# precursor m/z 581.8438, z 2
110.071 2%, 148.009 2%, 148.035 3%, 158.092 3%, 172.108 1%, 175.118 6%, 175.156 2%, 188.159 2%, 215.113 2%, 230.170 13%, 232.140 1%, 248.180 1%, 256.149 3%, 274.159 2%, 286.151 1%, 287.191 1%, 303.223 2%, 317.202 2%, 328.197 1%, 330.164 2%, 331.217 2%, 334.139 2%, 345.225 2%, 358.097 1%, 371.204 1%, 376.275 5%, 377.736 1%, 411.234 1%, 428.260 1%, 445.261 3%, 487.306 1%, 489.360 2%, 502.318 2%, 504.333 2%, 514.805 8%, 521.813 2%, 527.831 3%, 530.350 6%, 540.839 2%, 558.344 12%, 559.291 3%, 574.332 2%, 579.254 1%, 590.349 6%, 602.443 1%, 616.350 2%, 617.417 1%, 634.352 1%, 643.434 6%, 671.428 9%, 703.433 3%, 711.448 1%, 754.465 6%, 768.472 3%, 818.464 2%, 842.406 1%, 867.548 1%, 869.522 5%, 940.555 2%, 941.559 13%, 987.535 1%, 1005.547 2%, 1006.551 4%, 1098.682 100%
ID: [+229.1629]-TGGIIM[+15.9949]LGR
Certainty: near certain
Mods: a TMT 6/10/11-plex tag on the N-terminus and oxidation on M6
Calculated mass: 1161.6743 Da
Intensity explained: 29%
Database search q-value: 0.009
Taxon: Mus musculus
Residues whose order the peaks leave open: none
Identified fragments:
y1 +R: 175.12
y2 +G: 232.14
y3 +L: 345.23
b1 +[+229.1629]-T: 331.22
b3 +GG: 445.26
b4 +I: 558.34
b5 +I: 671.43
b6 +M[+15.9949]: 818.46
y1-NH3: 158.09
y2-NH3: 215.11
y3-NH3: 328.20
y4-CH4SO: 428.26
y7-CH4SO: 711.45
y8-CH4SO: 768.47
b6-CH4SO: 754.47
b7-CH4SO: 867.55
a1: 303.22
a4: 530.35
a5: 643.43
whole tag: 230.17

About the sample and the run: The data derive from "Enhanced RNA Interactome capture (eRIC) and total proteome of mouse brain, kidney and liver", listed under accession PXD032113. The sample was obtained from Mus musculus. Organ cryosections UV-crosslinked (254 nm) or not, lysed, poly(A) RNPs captured on LNA2.T beads and RNase-eluted; SP3 digestion, TMT10plex labelling, high-pH fractionation; nano-LC C18 on Orbitrap Fusion Lumos, positive DDA. Recorded for this sample: strain: C57BL/6J; genotype: wild type. Cleaved with trypsin. Instrument for these spectra: Orbitrap Fusion Lumos.